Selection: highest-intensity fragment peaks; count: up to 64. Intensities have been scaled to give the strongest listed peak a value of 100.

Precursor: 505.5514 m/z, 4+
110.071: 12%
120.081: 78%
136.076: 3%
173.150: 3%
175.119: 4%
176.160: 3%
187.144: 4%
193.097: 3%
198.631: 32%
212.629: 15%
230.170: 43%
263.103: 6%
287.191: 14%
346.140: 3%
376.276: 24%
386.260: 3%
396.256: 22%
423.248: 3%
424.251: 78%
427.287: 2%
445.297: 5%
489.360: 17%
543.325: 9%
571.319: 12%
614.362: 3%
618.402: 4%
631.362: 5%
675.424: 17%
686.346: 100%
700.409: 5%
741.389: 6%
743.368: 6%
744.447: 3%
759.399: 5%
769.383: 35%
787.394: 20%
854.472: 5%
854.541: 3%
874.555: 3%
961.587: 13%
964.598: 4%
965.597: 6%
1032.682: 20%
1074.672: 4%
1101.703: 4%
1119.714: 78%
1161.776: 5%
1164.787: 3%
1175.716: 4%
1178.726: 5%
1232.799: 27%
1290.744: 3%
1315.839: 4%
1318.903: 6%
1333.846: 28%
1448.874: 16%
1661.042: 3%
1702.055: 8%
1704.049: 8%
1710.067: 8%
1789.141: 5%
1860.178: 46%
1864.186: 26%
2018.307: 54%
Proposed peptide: (+229.16)-GHFDTLSK(+229.16)GELK(+229.16)
Conf.: 0.99
Formula: C83[13C]12H154N19[15N]3O25 | Error: -0.2 ppm | Bonds covered: 11 of 11 | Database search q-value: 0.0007 | Protein: Protein S100-A12 (S100A12, P80511) | Protein's organism: Homo sapiens | Measured neutral mass: 2018.176 Da | Order not shown by the fragments: none
What each peak is: immonium H at 110.07, immonium F at 120.08, b2 2+ at 212.63, cleaved tag at 230.17, internal FD at 263.10, b1 at 287.19, y1 at 376.28, a2 at 396.26, b2 at 424.25, internal SK(+229.16)-H2O at 427.29, internal SK(+229.16) at 445.30, y2 at 489.36, a3 at 543.33, b3 at 571.32, y3 at 618.40, internal SK(+229.16)GE at 631.36, y4 at 675.42, b4 at 686.35, a5 at 759.40, b5-H2O at 769.38, b5 at 787.39, y5 at 1032.68, y6-H2O at 1101.70, y6 at 1119.71, y7 at 1232.80, y8-H2O at 1315.84, y8 at 1333.85, y9 at 1448.87

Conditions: Species sampled: Homo sapiens. Sample conditions: material: esophageal biopsy; multiplexed: Barrett's esophagus, paired adjacent normal and non-Barrett's control biopsies. The enzyme used for digestion was trypsin. Acquired on Q Exactive HF-X. Charge deconvolution was applied to those fragments whose charge was readable.